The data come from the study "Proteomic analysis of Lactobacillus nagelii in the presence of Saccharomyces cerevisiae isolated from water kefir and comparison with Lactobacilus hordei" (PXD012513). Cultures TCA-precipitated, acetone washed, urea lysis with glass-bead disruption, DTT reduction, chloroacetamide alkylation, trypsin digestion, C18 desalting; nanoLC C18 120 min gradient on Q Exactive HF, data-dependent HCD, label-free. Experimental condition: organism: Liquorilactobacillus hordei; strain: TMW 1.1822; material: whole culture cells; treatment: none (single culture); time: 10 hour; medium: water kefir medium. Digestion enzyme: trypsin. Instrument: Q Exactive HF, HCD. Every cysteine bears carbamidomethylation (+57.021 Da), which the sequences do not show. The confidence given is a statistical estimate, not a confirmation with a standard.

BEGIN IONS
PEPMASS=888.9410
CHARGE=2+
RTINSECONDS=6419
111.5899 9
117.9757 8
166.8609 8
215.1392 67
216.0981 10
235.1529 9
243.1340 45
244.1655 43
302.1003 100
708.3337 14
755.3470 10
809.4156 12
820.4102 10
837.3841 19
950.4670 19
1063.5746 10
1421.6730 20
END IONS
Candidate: EIIDENLLEMGFEPK [90%]
Modifications: none
Molecular formula: C79H125N17O27S
Calculated monoisotopic mass: 1775.8652 Da
Matched intensity: 58%
Bond coverage: 6 of 14
Protein match: GTP diphosphokinase (BSQ49_06605, A0A3S6QPB9)
Position in protein: 496-510
Taxon: Liquorilactobacillus hordei
Order not shown by the fragments: E1-I2, D4-L7, M10-E13, P14-K15
Annotation: 244.1655 = y2; 708.3337 = y6; 837.3841 = y7; 950.4670 = y8; 1421.6730 = y12; 243.1340 = b2; 809.4156 = b7-H2O; 215.1392 = a2